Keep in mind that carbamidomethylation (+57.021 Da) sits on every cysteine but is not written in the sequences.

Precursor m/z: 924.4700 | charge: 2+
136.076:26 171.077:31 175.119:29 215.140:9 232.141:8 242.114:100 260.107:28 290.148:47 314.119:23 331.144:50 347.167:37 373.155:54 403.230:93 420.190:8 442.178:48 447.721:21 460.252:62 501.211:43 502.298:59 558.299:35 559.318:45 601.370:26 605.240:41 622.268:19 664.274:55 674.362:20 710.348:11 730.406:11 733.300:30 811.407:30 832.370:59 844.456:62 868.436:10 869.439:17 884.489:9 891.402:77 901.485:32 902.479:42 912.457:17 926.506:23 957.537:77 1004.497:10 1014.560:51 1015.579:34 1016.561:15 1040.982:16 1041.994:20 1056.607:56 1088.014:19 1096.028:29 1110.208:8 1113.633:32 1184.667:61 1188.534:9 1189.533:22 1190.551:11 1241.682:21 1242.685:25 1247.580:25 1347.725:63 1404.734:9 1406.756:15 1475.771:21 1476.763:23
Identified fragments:
175.12	y1
290.15	y2
403.23	y3
502.30	y4
601.37	y5
730.41	y6
844.46	y7
957.54	y8
1056.61	y9
1184.67	y10
1347.73	y11
674.36	y11(2+)
1475.77	y12
171.08	b1
242.11	b2
373.16	b3
501.21	b4
664.27	b5
891.40	b7
1004.50	b8
1247.58	b10
260.11	int. MQ
331.14	int. AMQ
420.19	int. QYQ
136.08	Imm-Y
1476.76	y12 13C
Best match: [+42.0106]-QAMQYQVLNEVVIDR - 99%
Formula: C80H130N22O26S
Theoretical neutral mass: 1846.9247 Da
Precursor mass error: +0.4 ppm
Explained intensity: 54%
Backbone bonds with an ion: 14 of 14
Protein match: NAD kinase (NADK, O95544)
Protein's organism: Homo sapiens

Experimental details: The material is from Homo sapiens. The enzyme used for digestion was trypsin. Fragmentation was carried out by HCD.